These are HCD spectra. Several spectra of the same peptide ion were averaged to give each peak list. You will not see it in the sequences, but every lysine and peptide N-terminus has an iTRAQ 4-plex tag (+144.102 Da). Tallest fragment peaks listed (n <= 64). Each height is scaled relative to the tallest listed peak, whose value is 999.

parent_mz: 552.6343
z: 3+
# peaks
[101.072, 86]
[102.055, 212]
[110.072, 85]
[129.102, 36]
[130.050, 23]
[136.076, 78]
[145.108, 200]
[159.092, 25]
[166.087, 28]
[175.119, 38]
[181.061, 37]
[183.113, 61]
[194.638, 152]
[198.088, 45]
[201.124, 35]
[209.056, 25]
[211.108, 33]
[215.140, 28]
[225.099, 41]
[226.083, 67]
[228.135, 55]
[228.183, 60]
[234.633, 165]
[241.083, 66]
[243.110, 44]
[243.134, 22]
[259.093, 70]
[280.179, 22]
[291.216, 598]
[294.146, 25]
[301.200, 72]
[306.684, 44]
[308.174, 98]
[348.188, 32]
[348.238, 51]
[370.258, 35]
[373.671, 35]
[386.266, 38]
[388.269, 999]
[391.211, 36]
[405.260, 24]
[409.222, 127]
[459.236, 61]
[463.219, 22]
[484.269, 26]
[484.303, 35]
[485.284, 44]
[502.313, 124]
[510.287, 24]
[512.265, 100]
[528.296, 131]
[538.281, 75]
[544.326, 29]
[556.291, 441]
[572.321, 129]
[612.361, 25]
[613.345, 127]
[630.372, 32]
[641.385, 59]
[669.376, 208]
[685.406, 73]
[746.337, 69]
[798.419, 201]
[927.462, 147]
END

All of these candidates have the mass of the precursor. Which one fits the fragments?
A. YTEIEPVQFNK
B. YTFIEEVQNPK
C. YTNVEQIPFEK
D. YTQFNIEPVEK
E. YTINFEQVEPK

Candidate B, YTFIEEVQNPK. Matching the b and y ions to the spectrum gives 5 for A, 11 for B, 3 for C, 4 for D and 5 for E.

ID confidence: 99%
Fragment annotation:
  101.07 immonium Q
  102.06 immonium E
  136.08 immonium Y
  145.11 cleaved tag
  194.64 y2²⁺
  215.14 internal IE-CO
  228.14 internal VQ
  241.08 internal EE-H2O
  243.11 internal QN
  243.13 internal IE
  259.09 internal EE
  280.18 a1
  291.22 y1
  308.17 b1
  370.26 y2-H2O
  388.27 y2
  391.21 b2-H2O
  409.22 b2
  484.30 y3-H2O
  485.28 y3-NH3
  502.31 y3
  528.30 a3
  538.28 b3-H2O
  556.29 b3
  612.36 y4-H2O
  613.35 y4-NH3
  630.37 y4
  641.39 a4
  669.38 b4
  798.42 b5
  927.46 b6